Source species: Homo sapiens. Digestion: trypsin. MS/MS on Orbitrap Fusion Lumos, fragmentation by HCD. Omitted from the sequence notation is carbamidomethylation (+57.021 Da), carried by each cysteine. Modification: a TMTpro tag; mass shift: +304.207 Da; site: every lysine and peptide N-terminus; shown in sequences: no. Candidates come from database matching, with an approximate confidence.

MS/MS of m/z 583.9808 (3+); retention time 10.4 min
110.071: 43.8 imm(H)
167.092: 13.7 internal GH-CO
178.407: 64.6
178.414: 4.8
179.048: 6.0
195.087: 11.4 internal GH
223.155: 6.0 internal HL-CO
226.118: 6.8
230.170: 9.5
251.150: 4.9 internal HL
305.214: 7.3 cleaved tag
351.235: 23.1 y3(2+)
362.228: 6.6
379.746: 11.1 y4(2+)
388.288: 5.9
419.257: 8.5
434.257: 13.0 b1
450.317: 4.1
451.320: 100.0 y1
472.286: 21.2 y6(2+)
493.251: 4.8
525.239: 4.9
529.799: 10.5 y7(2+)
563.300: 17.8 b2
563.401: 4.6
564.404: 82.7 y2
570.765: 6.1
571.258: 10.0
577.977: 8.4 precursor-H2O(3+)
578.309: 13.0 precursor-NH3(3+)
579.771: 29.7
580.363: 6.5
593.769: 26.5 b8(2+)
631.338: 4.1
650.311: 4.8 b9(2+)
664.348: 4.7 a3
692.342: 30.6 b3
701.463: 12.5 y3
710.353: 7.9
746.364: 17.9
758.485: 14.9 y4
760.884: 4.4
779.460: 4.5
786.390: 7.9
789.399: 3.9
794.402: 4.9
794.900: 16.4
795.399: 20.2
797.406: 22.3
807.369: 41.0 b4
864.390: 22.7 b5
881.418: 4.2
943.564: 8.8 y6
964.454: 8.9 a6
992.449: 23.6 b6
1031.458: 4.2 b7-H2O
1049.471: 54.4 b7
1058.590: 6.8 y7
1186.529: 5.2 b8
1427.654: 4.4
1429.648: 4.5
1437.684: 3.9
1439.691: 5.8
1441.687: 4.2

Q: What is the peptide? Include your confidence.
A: EEEN(+0.98)GQGHLK
ID confidence: secure, 99%

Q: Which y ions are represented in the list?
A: y1, y2, y3, y4, y6 and y7.